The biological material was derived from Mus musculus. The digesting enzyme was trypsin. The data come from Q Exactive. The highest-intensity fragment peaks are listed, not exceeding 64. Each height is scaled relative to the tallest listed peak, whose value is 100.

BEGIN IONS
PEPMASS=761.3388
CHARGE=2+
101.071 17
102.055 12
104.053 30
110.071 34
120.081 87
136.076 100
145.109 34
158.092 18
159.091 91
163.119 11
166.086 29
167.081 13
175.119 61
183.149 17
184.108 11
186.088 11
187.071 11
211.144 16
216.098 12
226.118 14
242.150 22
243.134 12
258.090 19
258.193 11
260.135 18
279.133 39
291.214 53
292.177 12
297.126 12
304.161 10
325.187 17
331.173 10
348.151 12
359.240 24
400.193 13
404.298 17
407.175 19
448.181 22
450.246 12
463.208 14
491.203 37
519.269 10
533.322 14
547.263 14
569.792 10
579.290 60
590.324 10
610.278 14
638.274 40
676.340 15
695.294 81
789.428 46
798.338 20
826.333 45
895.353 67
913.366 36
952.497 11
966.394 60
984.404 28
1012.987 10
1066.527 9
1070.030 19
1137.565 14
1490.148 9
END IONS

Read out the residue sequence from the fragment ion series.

For precursor m/z 761.3388 and charge 2+: neutral mass 1520.663 Da.

Reading from the N-terminal end, the b series starts at a proton (1.007):
b1 260.135: +259.128 = D with the terminal +144.10
b2 331.173: +71.038 = A
b3 491.203: +160.030 = C(+57.02)
b4 638.274: +147.071 = F
b5 695.294: +57.020 = G
b6 826.333: +131.039 = M
b7 913.366: +87.033 = S
b8 984.404: +71.038 = A
What remains between the final b ion and the whole peptide (MH+, less water)? 519.26 = an unresolved gap

Result: [iTRAQ4plex]-DAC[Carbamidomethyl]FGMSA<gap 519.26>, incomplete where a mass is shown.

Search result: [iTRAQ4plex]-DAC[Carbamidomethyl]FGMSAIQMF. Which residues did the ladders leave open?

519.26 Da is IQMF, whose residues add up to 519.252.
Calculated mass 1520.658 Da; observed 1520.663 Da.

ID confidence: 99%
Ion assignments: 166.086 y1 | 297.126 y2 | 260.135 b1 | 331.173 b2 | 491.203 b3 | 638.274 b4 | 695.294 b5 | 826.333 b6 | 913.366 b7 | 984.404 b8 | 407.175 y3-18 | 895.353 b7-18 | 966.394 b8-18 | 463.208 a3 | 610.278 a4 | 798.338 a6 | 101.071 immonium Q | 104.053 immonium M | 120.081 immonium F | 145.109 whole tag